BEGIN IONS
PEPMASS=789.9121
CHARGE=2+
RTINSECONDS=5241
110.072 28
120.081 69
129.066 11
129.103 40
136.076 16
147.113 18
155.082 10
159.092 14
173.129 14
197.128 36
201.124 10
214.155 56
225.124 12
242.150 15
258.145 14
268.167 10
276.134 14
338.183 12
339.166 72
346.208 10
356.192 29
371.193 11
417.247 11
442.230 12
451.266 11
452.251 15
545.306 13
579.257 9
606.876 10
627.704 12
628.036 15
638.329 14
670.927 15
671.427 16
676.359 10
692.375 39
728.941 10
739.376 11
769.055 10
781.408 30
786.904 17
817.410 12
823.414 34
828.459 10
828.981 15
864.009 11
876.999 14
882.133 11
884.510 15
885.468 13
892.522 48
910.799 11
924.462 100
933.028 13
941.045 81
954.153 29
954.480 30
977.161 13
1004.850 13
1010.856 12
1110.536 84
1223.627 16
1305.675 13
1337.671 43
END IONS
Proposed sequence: QINLWTMFQAAQK (0.99)
Mods: none | Chemical formula: C72H111N19O19S | Theoretical neutral mass: 1577.8024 Da | Mass error: +4.6 ppm | Cleavages seen: 10 of 12 | Protein match: AT-rich interactive domain-containing protein 5B (ARID5B, Q14865) | Location: 349-361 | Organism: Homo sapiens | Measured neutral mass: 1577.810 Da | Order taken from the database: Q1-I2, A11-Q12
Assignments: 120.081 -> imm(F), 129.103 -> y1-H2O, 147.113 -> y1, 159.092 -> imm(W), 214.155 -> a2, 225.124 -> b2-NH3, 242.150 -> b2, 258.145 -> y2-NH3, 276.134 -> internal FQ, 338.183 -> b3-H2O, 339.166 -> b3-NH3, 346.208 -> y3, 356.192 -> b3, 417.247 -> y4, 451.266 -> b4-H2O, 452.251 -> b4-NH3, 545.306 -> y5, 638.329 -> b5-NH3, 692.375 -> y6, 739.376 -> b6-NH3, 823.414 -> y7, 924.462 -> y8, 1110.536 -> y9, 1223.627 -> y10, 1337.671 -> y11

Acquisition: The biological material was derived from Homo sapiens. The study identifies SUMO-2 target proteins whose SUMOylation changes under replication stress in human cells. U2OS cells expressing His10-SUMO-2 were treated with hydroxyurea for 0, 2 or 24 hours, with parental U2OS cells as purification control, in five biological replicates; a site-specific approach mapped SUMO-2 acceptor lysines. Experimental condition: strain: U2OS; treatment: untreated; time: 0 h; extract: His10-SUMO-2 conjugate purification (denaturing). The proteins were cleaved with trypsin. These are HCD spectra.